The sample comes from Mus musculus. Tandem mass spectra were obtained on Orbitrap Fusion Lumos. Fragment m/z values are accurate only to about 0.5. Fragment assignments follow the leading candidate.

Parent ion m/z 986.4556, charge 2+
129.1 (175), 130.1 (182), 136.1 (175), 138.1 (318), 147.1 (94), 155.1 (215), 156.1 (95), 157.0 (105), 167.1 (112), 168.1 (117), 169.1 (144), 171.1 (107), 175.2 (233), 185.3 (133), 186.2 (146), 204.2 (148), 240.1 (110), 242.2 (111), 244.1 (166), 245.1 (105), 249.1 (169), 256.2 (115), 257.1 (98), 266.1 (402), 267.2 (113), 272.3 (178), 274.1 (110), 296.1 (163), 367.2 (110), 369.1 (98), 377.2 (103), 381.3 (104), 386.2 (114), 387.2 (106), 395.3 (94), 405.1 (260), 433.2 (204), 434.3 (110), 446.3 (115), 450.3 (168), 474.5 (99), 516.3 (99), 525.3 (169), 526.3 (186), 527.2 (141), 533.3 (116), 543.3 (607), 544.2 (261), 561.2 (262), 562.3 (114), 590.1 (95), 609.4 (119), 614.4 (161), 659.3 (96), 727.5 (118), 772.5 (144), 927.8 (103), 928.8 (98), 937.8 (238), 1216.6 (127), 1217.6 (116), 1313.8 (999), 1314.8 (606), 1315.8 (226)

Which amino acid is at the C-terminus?
Arginine (R).

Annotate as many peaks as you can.
* 175.2 = y1
* 446.3 = y4
* 543.3 = y5
* 614.4 = y6
* 727.5 = y7
* 927.8 = y9
* 1216.6 = y12
* 1313.8 = y13
* 659.3 = b5
* 244.1 = y2-H2O
* 525.3 = y5-H2O
* 526.3 = y5-NH3
* 167.1 = b2-H3PO4
* 296.1 = b3-H3PO4
* 433.2 = b4-H3PO4
* 561.2 = b5-H3PO4
* 474.5 = b9-H3PO4(2+)
* 937.8 = precursor-H3PO4(2+)
* 544.2 = y5 iso1
* 562.3 = b5-H3PO4 iso1
* 1217.6 = y12 iso1
* 1314.8 = y13 iso1

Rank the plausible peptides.
1. S[Phospho]PEHQPSAMSLLAPPSSR - very strong

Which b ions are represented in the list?
b5.

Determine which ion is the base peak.
The peak at m/z 1313.8 is the ion y13, which here means the last 13 residues (PSAMSLLAPPSSR), charge 1+.

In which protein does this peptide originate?
Citron Rho-interacting kinase (Cit, P49025), residues 1348 to 1365.

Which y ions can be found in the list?
y1, y4, y5, y6, y7, y9, y12 and y13.